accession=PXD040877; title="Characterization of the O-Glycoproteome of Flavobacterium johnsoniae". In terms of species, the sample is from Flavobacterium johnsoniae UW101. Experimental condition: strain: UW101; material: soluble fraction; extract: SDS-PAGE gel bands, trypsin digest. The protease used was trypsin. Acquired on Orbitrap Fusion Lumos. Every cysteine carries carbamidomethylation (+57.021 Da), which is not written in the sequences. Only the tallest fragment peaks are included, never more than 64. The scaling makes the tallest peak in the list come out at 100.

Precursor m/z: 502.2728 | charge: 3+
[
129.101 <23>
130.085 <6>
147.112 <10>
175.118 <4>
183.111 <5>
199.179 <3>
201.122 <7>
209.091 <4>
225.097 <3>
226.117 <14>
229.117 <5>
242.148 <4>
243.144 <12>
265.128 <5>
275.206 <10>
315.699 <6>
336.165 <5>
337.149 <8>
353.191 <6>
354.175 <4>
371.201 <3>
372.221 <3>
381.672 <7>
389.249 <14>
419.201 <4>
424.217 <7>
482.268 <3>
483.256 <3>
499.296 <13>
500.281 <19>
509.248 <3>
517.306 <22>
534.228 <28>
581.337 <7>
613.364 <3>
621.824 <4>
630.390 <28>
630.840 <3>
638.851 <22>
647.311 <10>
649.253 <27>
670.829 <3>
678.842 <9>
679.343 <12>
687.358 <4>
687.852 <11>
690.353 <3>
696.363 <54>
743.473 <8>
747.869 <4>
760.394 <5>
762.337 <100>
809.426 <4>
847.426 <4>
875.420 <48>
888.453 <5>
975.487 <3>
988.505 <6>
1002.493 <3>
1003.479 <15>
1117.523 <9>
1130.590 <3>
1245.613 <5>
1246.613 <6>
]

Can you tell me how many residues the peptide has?
Residue count: 12.

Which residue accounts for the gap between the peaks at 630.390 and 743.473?
The difference is 113.083, which corresponds to leucine or isoleucine (L/I), residue mass 113.084.

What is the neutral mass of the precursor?
That works out to 1503.797 Da: (m/z − 1.00728) × 3.

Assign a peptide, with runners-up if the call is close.
LN(deam)DRFDILQNKK
Probability: 99%

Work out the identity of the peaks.
y1 +K at 147.112, y2 +K at 275.206, y3 +N at 389.249, y4 +Q at 517.306, y5 +L at 630.390, y5^2 at 315.699, y6 +I at 743.473, y9^2 +RFD at 581.337, y10^2 +D at 638.851, y11^2 +N(deam) at 696.363, b2 +LN(deam) at 229.117, b5 +DRF at 647.311, b6 +D at 762.337, b6^2 at 381.672, b7 +I at 875.420, b8 +L at 988.505, y1-18 at 129.101, y1-17 at 130.085, y3-17 at 372.221, y4-18 at 499.296, y4-17 at 500.281, y5-17 at 613.364, y11-18^2 at 687.358, y11-17^2 at 687.852, a2 at 201.122, a7 at 847.426, internal-LQ at 242.148, internal-NK at 243.144, internal-QNK at 371.201, internal-DRF at 419.201, internal-N(deam)DRF at 534.228

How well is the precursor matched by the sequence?
Against the calculated m/z of 502.2755, the error is -5.3 ppm.

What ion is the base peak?
m/z: 762.337 | Ion: b6 | Description: the first 6 residues (LNDRFD), charge 1+

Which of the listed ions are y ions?
y1, y2, y3, y4, y5, y6, y9, y10 and y11.